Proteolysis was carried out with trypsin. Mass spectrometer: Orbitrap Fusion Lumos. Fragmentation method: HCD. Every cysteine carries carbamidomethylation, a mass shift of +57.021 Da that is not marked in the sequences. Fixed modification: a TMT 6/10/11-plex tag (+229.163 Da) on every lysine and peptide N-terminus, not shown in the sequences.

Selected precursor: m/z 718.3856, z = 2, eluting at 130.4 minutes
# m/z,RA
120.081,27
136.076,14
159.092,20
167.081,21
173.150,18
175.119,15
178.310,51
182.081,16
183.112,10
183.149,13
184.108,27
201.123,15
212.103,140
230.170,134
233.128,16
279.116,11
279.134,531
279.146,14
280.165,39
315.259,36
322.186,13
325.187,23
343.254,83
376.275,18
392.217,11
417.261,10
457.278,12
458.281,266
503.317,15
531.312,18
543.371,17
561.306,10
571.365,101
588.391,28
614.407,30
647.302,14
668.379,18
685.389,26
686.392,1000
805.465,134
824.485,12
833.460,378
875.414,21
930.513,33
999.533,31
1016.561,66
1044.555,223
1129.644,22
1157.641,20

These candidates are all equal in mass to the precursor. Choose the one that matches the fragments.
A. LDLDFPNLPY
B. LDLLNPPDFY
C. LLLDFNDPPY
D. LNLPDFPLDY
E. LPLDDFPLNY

The peptide is LDLDFPNLPY (A). Matched b and y ions: 11 for A, 4 for B, 4 for C, 2 for D and 3 for E.

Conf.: confident, 99%
Fragment assignments:
ion	m/z
b_4	686.392
y_2	279.134
b_5	833.460
b_2	458.281
b_7	1044.555
internal PN	212.103
whole tag	230.170
a_5	805.465
b_3	571.365
b_1	343.254
a_7	1016.561
a_1	315.259
b_6	930.513
imm. F	120.081
internal PN-CO	184.108
internal PNL	325.187
a_8	1129.644
b_8	1157.641
b_4-H2O	668.379
a_3	543.371
y_1	182.081
imm. Y	136.076
y_3	392.217